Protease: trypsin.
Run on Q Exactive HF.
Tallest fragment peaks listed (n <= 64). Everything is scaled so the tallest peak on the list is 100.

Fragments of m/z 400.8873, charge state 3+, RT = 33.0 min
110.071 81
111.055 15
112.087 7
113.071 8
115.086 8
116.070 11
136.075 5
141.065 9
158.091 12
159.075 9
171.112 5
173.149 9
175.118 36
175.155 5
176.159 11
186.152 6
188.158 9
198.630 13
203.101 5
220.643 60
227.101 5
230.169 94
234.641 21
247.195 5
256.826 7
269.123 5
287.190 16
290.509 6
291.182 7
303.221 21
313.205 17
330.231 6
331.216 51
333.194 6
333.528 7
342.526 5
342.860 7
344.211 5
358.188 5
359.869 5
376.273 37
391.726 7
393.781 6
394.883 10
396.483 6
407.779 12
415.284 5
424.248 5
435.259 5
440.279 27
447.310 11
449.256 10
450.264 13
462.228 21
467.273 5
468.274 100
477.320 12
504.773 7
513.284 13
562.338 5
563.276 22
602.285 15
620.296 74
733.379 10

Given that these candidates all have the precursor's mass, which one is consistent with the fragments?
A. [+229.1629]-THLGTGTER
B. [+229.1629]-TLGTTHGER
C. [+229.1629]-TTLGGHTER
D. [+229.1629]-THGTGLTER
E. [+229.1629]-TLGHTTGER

Candidate A, [+229.1629]-THLGTGTER. In terms of matched b and y ions, the counts are 9 for A, 3 for B, 3 for C, 6 for D and 5 for E.

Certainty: confident
Explained peaks: 175.118 is y1 | 462.228 is y4 | 563.276 is y5 | 620.296 is y6 | 733.379 is y7 | 331.216 is b1 | 468.274 is b2 | 234.641 is b2++ | 291.182 is b3++ | 158.091 is y1-NH3 | 602.285 is y6-H2O | 358.188 is y7-H2O++ | 450.264 is b2-H2O | 303.221 is a1 | 440.279 is a2 | 394.883 is precursor-H2O+++ | 141.065 is GT-H2O internal | 159.075 is GT internal | 171.112 is LG internal | 110.071 is imm H | 112.087 is imm R-NH3 | 230.169 is whole tag